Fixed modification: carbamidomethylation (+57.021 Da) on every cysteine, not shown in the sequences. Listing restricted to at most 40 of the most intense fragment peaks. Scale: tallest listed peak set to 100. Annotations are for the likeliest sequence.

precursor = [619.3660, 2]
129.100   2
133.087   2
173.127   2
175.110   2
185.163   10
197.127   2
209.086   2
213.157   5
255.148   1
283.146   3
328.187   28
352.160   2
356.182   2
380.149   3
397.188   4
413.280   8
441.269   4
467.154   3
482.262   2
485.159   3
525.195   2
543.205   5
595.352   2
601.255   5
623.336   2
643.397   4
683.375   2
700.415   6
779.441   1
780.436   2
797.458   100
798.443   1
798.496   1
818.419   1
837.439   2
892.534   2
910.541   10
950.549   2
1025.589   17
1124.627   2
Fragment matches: y6 = 643.397, y7 +G = 700.415, y8 +P = 797.458, y9 +I = 910.541, y10 +D = 1025.589, y11 +V = 1124.627, b2 +LV = 213.157, b3 +D = 328.187, b4 +I = 441.269, b6 +PG = 595.352, b9 +GAN = 837.439, b10 +L = 950.549, y7-NH3 = 683.375, y8-NH3 = 780.436, a2 = 185.163
Interpretation: LVDIPGGANLLR
Certainty: 99%
Mods: none; Monoisotopic mass: 1236.7190 Da; Error: -1.3 ppm; Residues the ladder does not order: G7-N9, L11-R12

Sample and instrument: Embryos from imbibed half-grains were extracted in 8 M urea, digested with Lys-C and trypsin, and SDB-XC desalted. Phosphopeptides were enriched by HAMMOC titania tips and analysed by LC-MS/MS on a TripleTOF 5600. Conditions of this sample: organism: Hordeum vulgare; strain: Golden Promise; material: embryo; extract: phosphopeptide enrichment (HAMMOC, titania). Peptides were produced with trypsin as the protease. Acquisition was done on TripleTOF 5600.